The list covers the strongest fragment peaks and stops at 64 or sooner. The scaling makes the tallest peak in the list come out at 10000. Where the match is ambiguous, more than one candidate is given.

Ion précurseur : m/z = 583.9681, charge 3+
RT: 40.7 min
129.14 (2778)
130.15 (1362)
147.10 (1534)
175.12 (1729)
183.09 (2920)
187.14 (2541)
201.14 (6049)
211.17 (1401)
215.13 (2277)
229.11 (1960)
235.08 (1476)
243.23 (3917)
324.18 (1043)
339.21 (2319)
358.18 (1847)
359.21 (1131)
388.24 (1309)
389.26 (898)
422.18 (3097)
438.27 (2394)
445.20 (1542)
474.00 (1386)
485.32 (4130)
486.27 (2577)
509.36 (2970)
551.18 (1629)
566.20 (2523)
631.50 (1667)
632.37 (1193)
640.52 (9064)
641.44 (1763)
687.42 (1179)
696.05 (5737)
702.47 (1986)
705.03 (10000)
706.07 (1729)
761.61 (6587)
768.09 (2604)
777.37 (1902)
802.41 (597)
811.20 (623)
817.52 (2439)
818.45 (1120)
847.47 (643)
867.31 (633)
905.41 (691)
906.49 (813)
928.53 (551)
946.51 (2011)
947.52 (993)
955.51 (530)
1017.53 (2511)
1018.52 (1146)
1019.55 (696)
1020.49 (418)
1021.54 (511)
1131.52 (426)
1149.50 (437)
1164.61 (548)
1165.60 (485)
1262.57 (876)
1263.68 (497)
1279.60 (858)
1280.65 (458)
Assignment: EVLEDFAEDGEKKIK 99%
Elemental formula: C77H124N18O28
Intensity explained: 56%
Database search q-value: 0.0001
Protein: Dynamin-like GTPase OPA1, mitochondrial (OPA1, O60313)
Position in protein: 912-926
Protein's organism: Homo sapiens
Fragment ions: 129.14: y_1-18, 147.10: y_1, 201.14: a_2, 211.17: b_2-18, 229.11: b_2, 324.18: b_3-18, 388.24: y_3, 474.00: y_8(2+), 509.36: y_9(2+), 631.50: y_11-18(2+), 640.52: y_11(2+), 696.05: y_12-18(2+), 702.47: y_6, 705.03: y_12(2+), 761.61: y_13(2+), 811.20: y_14(2+), 817.52: y_7, 818.45: y_7 isotope, 905.41: a_8, 928.53: y_8-18, 946.51: y_8, 947.52: y_8 isotope, 1017.53: y_9, 1018.52: y_9 isotope, 1164.61: y_10, 1165.60: y_10 isotope, 1262.57: y_11-17, 1263.68: y_11-17 isotope, 1279.60: y_11, 1280.65: y_11 isotope

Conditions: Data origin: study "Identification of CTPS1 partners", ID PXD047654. Sample from Homo sapiens. The study asks which proteins associate with the CTP synthetase CTPS1. GFP-tagged CTPS1 or GFP alone was stably expressed in CTPS1-knockout HEK293T cells and pulled down with anti-GFP beads for interactor identification by LC-MS/MS, with four independent samples per bait. The proteins underwent trypsin digestion. Instrument = Orbitrap Fusion; fragmentation = HCD. Expect fragment mass errors of up to 0.5 m/z.